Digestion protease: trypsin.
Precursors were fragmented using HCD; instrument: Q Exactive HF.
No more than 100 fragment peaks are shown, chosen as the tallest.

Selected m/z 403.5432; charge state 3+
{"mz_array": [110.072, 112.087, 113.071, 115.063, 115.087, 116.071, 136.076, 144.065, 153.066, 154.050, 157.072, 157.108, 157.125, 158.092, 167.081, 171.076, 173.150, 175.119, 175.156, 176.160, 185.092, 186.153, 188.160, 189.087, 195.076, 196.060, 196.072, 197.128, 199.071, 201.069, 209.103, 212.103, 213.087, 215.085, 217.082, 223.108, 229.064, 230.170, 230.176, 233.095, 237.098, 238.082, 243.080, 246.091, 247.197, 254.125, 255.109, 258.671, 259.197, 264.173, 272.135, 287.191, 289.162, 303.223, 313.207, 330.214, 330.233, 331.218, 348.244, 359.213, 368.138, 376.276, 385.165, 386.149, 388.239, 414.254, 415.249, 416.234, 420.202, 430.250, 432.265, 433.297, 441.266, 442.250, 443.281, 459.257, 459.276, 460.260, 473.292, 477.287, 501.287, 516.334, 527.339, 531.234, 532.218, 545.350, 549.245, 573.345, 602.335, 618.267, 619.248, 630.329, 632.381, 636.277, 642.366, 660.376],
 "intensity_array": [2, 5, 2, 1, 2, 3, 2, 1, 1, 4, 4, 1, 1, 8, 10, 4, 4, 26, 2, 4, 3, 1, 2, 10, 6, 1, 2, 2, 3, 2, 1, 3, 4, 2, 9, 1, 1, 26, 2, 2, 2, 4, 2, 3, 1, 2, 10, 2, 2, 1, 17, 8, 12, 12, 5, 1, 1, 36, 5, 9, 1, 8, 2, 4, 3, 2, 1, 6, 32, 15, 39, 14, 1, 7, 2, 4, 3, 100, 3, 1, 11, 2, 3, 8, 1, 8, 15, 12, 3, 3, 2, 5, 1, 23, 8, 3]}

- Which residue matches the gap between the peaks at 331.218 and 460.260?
  Gap of 129.042 observed, consistent with residue mass 129.043 for glutamate (E).

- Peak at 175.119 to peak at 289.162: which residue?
  Peak-to-peak difference 114.043; matches asparagine (N), residue mass 114.043.

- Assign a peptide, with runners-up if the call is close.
  [TMT6plex]-TEISEMNR 0.99

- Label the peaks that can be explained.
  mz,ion
460.260,b2
432.265,a2
331.218,b1
420.202,y3
230.170,intact tag
175.119,y1
636.277,y5
272.135,y2-NH3
549.245,y4
573.345,b3
289.162,y2
303.223,a1
189.087,SE-CO internal
217.082,SE internal
531.234,y4-H2O
158.092,y1-NH3
545.350,a3
642.366,b4-H2O
442.250,b2-H2O
112.087,imm R-NH3
618.267,y5-H2O
660.376,b4
246.091,MN internal
199.071,SE-H2O internal
619.248,y5-NH3
632.381,a4
532.218,y4-NH3
157.108,y1-H2O

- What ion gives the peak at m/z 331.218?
  m/z 331.218 is assigned as b1, that is, the first residue (T), charge 1+.